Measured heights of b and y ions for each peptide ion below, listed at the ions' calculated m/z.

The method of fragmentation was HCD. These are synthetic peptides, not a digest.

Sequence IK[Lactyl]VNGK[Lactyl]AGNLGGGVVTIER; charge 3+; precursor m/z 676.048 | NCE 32
175.119|39% <y1>
304.162|1% <y2>
314.207|45% <b2>
413.276|23% <b3>
417.246|10% <y3>
428.250|1% <b7++>
518.293|56% <y4>
570.325|2% <b10++>
584.340|2% <b5>
617.362|58% <y5>
621.844|1% <y13++>
705.391|2% <b14++>
716.430|3% <y6>
773.452|18% <y7>
807.434|4% <y16++>
830.473|36% <y8>
887.495|100% <y9>
912.515|5% <b8>
1000.579|18% <y10>
1114.621|8% <y11>
1171.643|3% <y12>
1242.680|4% <y13>

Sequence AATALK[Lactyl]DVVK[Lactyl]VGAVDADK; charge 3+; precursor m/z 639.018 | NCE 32
143.081|13% <b2>
147.113|46% <y1>
244.129|13% <b3>
262.140|19% <y2>
274.140|53% <y5++>
315.166|26% <b4>
333.177|21% <y3>
338.169|2% <y7++>
387.703|1% <y8++>
421.735|5% <b8++>
428.250|15% <b5>
448.204|24% <y4>
537.295|1% <y10++>
547.272|13% <y5>
571.327|10% <b10++>
628.366|10% <b6>
649.372|3% <b12++>
675.331|100% <y7>
734.424|1% <b14++>
743.393|7% <b7>
744.401|6% <y13++>
774.399|55% <y8>
827.457|1% <b16++>
836.462|2% <y15++>
842.462|18% <b8>
922.504|5% <y17++>
941.530|14% <b9>
1073.584|7% <y10>
1141.646|4% <b10>
1287.679|2% <y12>

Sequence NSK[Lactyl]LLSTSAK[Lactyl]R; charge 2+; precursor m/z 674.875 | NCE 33
175.119|12% <y1>
202.082|5% <b2>
358.203|3% <b6++>
375.235|4% <y2>
402.198|69% <b3>
446.272|5% <y3>
452.243|1% <b8++>
515.282|10% <b4>
533.304|15% <y4>
574.338|1% <y9++>
628.366|2% <b5>
634.352|21% <y5>
715.398|1% <b6>
721.384|81% <y6>
816.446|4% <b7>
834.468|100% <y7>
947.552|74% <y8>
1147.668|12% <y9>
1234.700|1% <y10>

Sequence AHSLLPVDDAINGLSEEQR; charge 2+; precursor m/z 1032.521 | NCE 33
175.119|3% <y1>
303.178|7% <y2>
432.220|3% <y3>
522.303|1% <b5>
561.263|1% <y4>
648.295|4% <y5>
761.379|1% <y6>
771.873|1% <y14++>
818.400|5% <y7>
828.415|1% <y15++>
932.443|8% <y8>
1045.527|4% <y9>
1116.564|19% <y10>
1231.591|13% <y11>
1346.618|8% <y12>
1445.687|4% <y13>
1542.740|100% <y14>
1655.823|11% <y15>
1768.908|3% <y16>
1855.940|3% <y17>

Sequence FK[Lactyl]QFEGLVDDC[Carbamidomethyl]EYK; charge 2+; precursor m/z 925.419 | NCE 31
147.113|26% <y1>
310.176|24% <y2>
348.192|100% <b2>
461.737|5% <b7++>
476.250|52% <b3>
549.742|2% <y9++>
599.249|1% <y4>
687.798|5% <y11++>
922.467|3% <b7>
1021.535|2% <b8>
1098.477|14% <y9>
1136.562|2% <b9>
1502.647|9% <y12>
1703.726|1% <b13>

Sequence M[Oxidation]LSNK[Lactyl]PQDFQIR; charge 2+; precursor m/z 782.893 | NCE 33
175.119|48% <y1>
261.127|21% <b2>
288.203|3% <y2>
348.159|7% <b3>
416.262|5% <y3>
462.202|5% <b4>
552.296|3% <y8++>
563.330|13% <y4>
662.318|8% <b5>
678.357|7% <y5>
806.416|6% <y6>
903.468|100% <y7>
1103.584|15% <y8>
1217.627|15% <y9>
1304.659|45% <y10>
1417.743|8% <y11>

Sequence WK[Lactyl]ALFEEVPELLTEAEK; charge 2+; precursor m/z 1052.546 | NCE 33
147.113|4% <y1>
276.155|4% <y2>
347.193|11% <y3>
387.203|63% <b2>
458.240|75% <b3>
476.235|10% <y4>
515.277|1% <y9++>
571.324|10% <b4>
577.283|29% <y5>
690.367|17% <y6>
718.392|3% <b5>
764.408|2% <b12++>
803.451|14% <y7>
847.435|3% <b6>
932.494|2% <y8>
976.477|3% <b7>
1029.546|100% <y9>
1075.546|3% <b8>
1128.615|18% <y10>
1257.657|15% <y11>
1386.700|20% <y12>
1533.768|21% <y13>
1646.852|9% <y14>
1717.889|14% <y15>

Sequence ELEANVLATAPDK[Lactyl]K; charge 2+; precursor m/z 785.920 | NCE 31
147.113|21% <y1>
243.134|60% <b2>
347.229|42% <y2>
372.177|10% <b3>
443.214|4% <b4>
458.261|3% <y8++>
557.257|10% <b5>
559.309|100% <y4>
600.335|1% <y11++>
630.346|24% <y5>
656.325|13% <b6>
731.393|26% <y6>
769.409|2% <b7>
802.430|43% <y7>
915.515|74% <y8>
1014.583|12% <y9>
1128.626|12% <y10>
1199.663|8% <y11>
1328.706|10% <y12>

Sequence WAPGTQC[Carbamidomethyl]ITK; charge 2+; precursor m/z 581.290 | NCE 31
147.113|13% <y1>
248.160|8% <y2>
258.124|15% <b2>
361.245|1% <y3>
412.198|1% <b4>
452.731|100% <y8++>
488.250|3% <y9++>
521.275|4% <y4>
649.334|3% <y5>
750.381|6% <y6>
801.335|1% <b7>
807.403|17% <y7>
904.456|51% <y8>
914.419|1% <b8>
975.493|4% <y9>

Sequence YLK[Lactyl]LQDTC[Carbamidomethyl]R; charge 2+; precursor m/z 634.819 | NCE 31
175.119|78% <y1>
276.116|1% <y4++>
277.155|31% <b2>
477.271|100% <b3>
590.355|7% <b4>
718.413|1% <b5>
792.367|2% <y6>
833.440|6% <b6>
992.483|1% <y7>

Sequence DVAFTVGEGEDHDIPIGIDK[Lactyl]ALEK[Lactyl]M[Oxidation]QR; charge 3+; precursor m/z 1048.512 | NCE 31
175.119|32% <y1>
215.103|60% <b2>
286.140|100% <b3>
303.178|12% <y2>
433.208|20% <b4>
450.213|15% <y3>
534.256|8% <b5>
639.822|8% <y9++>
650.329|32% <y4>
686.786|13% <b13++>
743.328|3% <b14++>
779.372|26% <y5>
829.943|21% <y13++>
876.410|2% <b9>
876.907|14% <b17++>
892.456|32% <y6>
963.493|21% <y7>
1005.452|12% <b10>
1012.528|11% <y16++>
1163.073|1% <y19++>
1163.609|3% <y8>
1247.603|8% <b23++>
1256.105|10% <y21++>
1278.636|19% <y9>
1305.639|26% <y22++>
1356.163|10% <y23++>
1372.565|2% <b13>
1391.720|16% <y10>
1421.179|8% <b25++>
1448.741|15% <y11>
1465.216|12% <y25++>
1485.649|24% <b14>
1658.878|10% <y13>
1695.786|3% <b16>
1771.962|2% <y14>